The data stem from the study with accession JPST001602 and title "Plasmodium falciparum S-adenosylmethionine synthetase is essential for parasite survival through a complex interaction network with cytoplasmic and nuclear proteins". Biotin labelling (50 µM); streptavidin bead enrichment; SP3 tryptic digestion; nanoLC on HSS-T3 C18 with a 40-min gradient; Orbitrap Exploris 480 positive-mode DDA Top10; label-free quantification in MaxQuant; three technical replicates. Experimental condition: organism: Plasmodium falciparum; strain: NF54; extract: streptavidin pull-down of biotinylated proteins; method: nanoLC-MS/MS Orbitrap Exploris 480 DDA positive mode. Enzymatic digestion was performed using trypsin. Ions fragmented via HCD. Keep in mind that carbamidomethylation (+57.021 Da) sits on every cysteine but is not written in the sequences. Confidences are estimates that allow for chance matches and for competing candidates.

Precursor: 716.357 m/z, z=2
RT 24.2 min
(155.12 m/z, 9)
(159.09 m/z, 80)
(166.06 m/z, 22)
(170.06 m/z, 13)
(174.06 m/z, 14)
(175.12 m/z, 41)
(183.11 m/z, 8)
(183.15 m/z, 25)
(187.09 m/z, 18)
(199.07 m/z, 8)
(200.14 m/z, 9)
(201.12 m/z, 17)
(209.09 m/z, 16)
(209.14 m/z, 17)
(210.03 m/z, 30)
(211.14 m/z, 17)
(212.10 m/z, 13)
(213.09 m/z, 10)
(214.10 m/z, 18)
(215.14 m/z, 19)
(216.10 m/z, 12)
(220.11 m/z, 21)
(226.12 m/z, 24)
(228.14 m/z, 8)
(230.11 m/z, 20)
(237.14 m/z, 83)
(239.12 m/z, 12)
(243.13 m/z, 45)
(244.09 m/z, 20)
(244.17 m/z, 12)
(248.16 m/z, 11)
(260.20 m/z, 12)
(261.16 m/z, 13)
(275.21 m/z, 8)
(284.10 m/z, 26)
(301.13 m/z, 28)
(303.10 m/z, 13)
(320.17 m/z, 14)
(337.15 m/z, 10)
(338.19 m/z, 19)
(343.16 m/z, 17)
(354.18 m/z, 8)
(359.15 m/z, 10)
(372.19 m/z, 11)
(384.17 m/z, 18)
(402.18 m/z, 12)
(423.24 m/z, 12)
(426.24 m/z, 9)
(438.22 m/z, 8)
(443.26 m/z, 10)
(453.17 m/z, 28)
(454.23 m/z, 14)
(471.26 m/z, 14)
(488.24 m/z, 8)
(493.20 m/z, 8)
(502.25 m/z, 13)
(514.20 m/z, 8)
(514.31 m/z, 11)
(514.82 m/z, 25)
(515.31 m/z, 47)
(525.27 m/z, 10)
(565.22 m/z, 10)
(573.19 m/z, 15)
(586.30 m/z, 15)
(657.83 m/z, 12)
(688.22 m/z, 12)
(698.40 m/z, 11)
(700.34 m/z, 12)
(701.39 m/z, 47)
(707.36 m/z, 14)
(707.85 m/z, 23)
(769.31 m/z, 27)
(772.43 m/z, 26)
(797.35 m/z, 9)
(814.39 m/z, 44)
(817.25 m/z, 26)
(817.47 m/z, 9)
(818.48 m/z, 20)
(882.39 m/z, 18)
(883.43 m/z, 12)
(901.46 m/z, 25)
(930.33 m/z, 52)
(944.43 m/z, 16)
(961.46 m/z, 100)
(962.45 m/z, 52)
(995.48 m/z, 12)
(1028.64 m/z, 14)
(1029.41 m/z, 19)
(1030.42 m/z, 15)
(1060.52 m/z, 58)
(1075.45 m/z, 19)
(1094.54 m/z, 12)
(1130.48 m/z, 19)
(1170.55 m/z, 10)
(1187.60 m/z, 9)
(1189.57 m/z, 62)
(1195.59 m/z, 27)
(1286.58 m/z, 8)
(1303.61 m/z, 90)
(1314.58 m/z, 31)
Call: KNEVFNNYTFR 0.99
Modified residues: none
Molecular formula: C65H94N18O19
Theoretical neutral mass: 1430.6943 Da
Explained intensity: 28%
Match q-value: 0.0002
Neutral mass: 1430.699 Da
Order taken from the database: T9-F10
Explained peaks: 175.12 = y1, 226.12 = b2-NH3, 343.16 = NEV internal, 354.18 = b3-H2O, 372.19 = b3, 423.24 = y3, 443.26 = a4, 454.23 = b4-NH3, 471.26 = b4, 586.30 = y4, 700.34 = y5, 707.36 = parent-H2O(2+), 707.85 = parent-NH3(2+), 797.35 = y6-NH3, 814.39 = y6, 944.43 = y7-NH3, 961.46 = y7, 1060.52 = y8, 1189.57 = y9, 1286.58 = y10-NH3, 1303.61 = y10